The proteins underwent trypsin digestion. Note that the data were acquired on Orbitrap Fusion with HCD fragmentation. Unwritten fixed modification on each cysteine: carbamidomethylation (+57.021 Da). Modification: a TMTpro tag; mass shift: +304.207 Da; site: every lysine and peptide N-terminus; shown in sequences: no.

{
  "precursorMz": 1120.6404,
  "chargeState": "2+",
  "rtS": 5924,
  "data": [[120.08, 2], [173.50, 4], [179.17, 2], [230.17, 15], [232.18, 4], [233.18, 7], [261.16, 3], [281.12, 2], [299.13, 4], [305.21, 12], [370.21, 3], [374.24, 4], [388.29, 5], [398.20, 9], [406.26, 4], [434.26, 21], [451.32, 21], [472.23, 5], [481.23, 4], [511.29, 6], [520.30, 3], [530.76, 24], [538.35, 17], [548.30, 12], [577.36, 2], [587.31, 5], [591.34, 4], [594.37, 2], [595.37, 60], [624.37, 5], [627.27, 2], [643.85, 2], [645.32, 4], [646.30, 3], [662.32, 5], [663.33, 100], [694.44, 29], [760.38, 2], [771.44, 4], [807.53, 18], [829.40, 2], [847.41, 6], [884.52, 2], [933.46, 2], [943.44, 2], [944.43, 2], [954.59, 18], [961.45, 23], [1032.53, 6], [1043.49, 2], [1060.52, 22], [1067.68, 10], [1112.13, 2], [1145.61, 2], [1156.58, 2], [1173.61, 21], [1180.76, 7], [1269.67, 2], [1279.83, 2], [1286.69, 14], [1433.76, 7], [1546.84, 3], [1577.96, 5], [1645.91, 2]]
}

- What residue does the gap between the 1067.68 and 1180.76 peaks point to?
  A difference of 113.08 is observed; it matches leucine or isoleucine (L/I), residue mass 113.08.

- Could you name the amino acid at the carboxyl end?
  Lysine, written K.

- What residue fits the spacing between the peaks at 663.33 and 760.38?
  It works out to 97.05, which fits proline (P) (residue mass 97.05).

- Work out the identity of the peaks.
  [(451.32, "y1"), (538.35, "y2"), (595.37, "y3"), (694.44, "y4"), (807.53, "y5"), (954.59, "y6"), (1067.68, "y7"), (1180.76, "y8"), (1279.83, "y9"), (1577.96, "y12"), (434.26, "b1"), (548.30, "b2"), (663.33, "b3"), (760.38, "b4"), (847.41, "b5"), (961.45, "b6"), (1060.52, "b7"), (1173.61, "b8"), (1286.69, "b9"), (1433.76, "b10"), (1546.84, "b11"), (1645.91, "b12"), (577.36, "y3-18"), (645.32, "b3-18"), (646.30, "b3-17"), (829.40, "b5-18"), (943.44, "b6-18"), (944.43, "b6-17"), (1043.49, "b7-17"), (1156.58, "b8-17"), (1269.67, "b9-17"), (406.26, "a1"), (520.30, "a2"), (933.46, "a6"), (1032.53, "a7"), (1145.61, "a8"), (1112.13, "precursor-17(2+)"), (261.16, "LF internal"), (281.12, "PSN-18 internal"), (299.13, "PSN internal"), (374.24, "LLF internal"), (398.20, "PSNV internal"), (511.29, "PSNVL internal"), (624.37, "PSNVLL internal"), (120.08, "immonium F"), (305.21, "cleaved tag")]

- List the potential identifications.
  ENDPSNVLLFLVGSK
P(correct): 99%
Other contenders: nothing close

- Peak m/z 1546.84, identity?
  m/z 1546.84 is labelled b11, which refers to the first 11 residues (ENDPSNVLLFL), charge 1+.

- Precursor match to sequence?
  With a calculated m/z of 1120.6427, the error comes to -2.1 ppm.